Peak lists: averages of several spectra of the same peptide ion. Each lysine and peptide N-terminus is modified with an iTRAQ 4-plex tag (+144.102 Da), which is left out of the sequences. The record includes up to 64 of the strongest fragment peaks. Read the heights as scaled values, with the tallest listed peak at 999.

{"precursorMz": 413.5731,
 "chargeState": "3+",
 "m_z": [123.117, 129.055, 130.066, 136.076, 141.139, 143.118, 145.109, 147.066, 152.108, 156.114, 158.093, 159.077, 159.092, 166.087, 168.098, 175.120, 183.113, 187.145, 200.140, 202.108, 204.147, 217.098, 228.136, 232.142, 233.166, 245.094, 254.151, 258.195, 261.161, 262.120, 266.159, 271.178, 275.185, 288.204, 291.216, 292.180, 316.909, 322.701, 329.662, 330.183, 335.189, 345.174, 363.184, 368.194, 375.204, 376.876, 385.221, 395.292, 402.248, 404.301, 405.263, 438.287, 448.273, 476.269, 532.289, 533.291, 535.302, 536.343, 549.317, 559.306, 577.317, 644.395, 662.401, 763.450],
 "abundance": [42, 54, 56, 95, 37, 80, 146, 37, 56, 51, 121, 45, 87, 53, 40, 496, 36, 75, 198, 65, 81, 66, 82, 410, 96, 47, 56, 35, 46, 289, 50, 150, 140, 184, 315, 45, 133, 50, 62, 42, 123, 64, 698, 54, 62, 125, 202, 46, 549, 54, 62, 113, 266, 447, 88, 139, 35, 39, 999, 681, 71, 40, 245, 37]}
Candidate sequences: {"SMLTLFNIR": "99%"}
Modifications: only the fixed ones
Molecular formula: C53[13C]3H95N14[15N]O14S
Calculated mass: 1237.6975 Da
Ions assigned: 175.120 [y1 +R], 288.204 [y2 +I], 402.248 [y3 +N], 549.317 [y4 +F], 662.401 [y5 +L], 763.450 [y6 +T], 232.142 [b1 +S], 363.184 [b2 +M], 476.269 [b3 +L], 577.317 [b4 +T], 158.093 [y1-NH3], 271.178 [y2-NH3], 385.221 [y3-NH3], 532.289 [y4-NH3], 345.174 [b2-H2O], 559.306 [b4-H2O], 204.147 [a1], 335.189 [a2], 448.273 [a3], 200.140 [NI-CO internal], 228.136 [NI internal], 233.166 [LF-CO internal], 261.161 [LF internal], 262.120 [FN internal], 375.204 [LFN internal], 145.109 [intact tag]

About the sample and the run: Taxonomy: Plasmodium falciparum. The technique used to fragment the peptides was HCD.